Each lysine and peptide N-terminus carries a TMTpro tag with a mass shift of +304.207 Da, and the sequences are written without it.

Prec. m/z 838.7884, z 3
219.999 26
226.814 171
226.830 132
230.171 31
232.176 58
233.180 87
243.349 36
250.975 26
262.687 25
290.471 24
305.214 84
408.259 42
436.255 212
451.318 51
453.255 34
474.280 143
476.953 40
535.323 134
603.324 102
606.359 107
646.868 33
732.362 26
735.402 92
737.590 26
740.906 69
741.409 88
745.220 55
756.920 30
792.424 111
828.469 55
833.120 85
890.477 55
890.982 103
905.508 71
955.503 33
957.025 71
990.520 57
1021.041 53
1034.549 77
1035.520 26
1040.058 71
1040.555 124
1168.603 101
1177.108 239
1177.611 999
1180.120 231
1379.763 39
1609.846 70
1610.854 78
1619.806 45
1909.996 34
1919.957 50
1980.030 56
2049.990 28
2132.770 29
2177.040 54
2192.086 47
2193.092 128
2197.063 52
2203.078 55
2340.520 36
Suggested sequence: MVAEGIETSKQEEWLR
Est. probability: 0.99
Formula: C98[13C]14H182N24[15N]4O34S
Error: -0.5 ppm
Bond coverage: 12 of 15
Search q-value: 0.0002
Precursor neutral mass: 2513.343 Da
Order taken from the database: K10-Q11, W14-R16
Interpreted peaks:
219.999 26 (?)
226.814 171 (?)
226.830 132 (?)
230.171 31 (?)
232.176 58 (?)
233.180 87 (?)
243.349 36 (?)
250.975 26 (?)
262.687 25 (?)
290.471 24 (?)
305.214 84 (tag ion)
408.259 42 (a1)
436.255 212 (b1)
451.318 51 (?)
453.255 34 (?)
474.280 143 (y3)
476.953 40 (?)
535.323 134 (b2)
603.324 102 (y4)
606.359 107 (b3)
646.868 33 (y7++)
732.362 26 (y5)
735.402 92 (b4)
737.590 26 (?)
740.906 69 (y9++)
741.409 88 (y9++ M+1)
745.220 55 (?)
756.920 30 (?)
792.424 111 (b5)
828.469 55 (?)
833.120 85 (prec-NH3+++)
890.477 55 (y12++)
890.982 103 (y12++ M+1)
905.508 71 (b6)
955.503 33 (?)
957.025 71 (?)
990.520 57 (y14++)
1021.041 53 (b13++)
1034.549 77 (b7)
1035.520 26 (?)
1040.058 71 (y15++)
1040.555 124 (y15++ M+1)
1168.603 101 (?)
1177.108 239 (?)
1177.611 999 (?)
1180.120 231 (?)
1379.763 39 (y8)
1609.846 70 (y10)
1610.854 78 (y10 M+1)
1619.806 45 (?)
1909.996 34 (?)
1919.957 50 (?)
1980.030 56 (y14)
2049.990 28 (?)
2132.770 29 (?)
2177.040 54 (?)
2192.086 47 (?)
2193.092 128 (?)
2197.063 52 (?)
2203.078 55 (?)
2340.520 36 (?)

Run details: Digestion enzyme: trypsin. What were the spectra measured on? Orbitrap Fusion Lumos.